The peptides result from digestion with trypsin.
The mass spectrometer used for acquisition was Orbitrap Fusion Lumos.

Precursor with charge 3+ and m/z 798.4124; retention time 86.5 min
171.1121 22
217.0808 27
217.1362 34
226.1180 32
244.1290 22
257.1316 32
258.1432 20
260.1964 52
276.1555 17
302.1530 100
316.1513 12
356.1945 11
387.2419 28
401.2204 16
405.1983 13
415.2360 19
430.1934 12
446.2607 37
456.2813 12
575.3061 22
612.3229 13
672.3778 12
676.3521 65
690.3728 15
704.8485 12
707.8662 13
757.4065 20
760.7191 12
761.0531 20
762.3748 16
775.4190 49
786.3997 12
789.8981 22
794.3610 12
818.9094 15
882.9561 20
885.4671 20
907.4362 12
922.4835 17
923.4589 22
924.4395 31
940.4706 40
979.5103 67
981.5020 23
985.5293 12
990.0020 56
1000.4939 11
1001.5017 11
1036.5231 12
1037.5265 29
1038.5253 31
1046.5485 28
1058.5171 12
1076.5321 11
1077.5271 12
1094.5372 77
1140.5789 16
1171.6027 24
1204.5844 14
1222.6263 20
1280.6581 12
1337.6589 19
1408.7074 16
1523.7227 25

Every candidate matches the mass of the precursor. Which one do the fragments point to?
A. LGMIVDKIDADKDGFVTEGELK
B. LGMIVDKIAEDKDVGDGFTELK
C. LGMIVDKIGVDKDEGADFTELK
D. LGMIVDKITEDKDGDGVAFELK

A fits best. b and y ions with a match: 26 for A, 13 for B, 13 for C and 13 for D.

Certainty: 99%
Identified fragments: 171.1121 (b2), 244.1290 (DK internal), 260.1964 (y2), 302.1530 (b3), 387.2419 (a4), 401.2204 (GMIV internal), 415.2360 (b4), 446.2607 (y4), 456.2813 (IVDK internal), 575.3061 (y5), 676.3521 (y6), 704.8485 (y13++), 707.8662 (b13++), 757.4065 (y7-H2O), 760.7191 (y21+++), 761.0531 (y21+++ iso1), 762.3748 (y14++), 775.4190 (y7), 818.9094 (y15++), 882.9561 (y16++), 922.4835 (y8), 940.4706 (y17++), 979.5103 (y9), 981.5020 (y18-NH3++), 985.5293 (b9), 990.0020 (y18++), 1037.5265 (y19-H2O++), 1046.5485 (y19++), 1058.5171 (b20-H2O++), 1076.5321 (y10-H2O), 1077.5271 (y10-NH3), 1094.5372 (y10), 1140.5789 (y21++), 1171.6027 (b11), 1222.6263 (y11), 1337.6589 (y12), 1408.7074 (y13), 1523.7227 (y14)
Probable second peptide in the scan: TDVNKIEEFLEEK (2+), giving 217.0808 (b2), 276.1555 (y2), 316.1513 (b3), 405.1983 (y3), 430.1934 (b4), 1036.5231 (y8)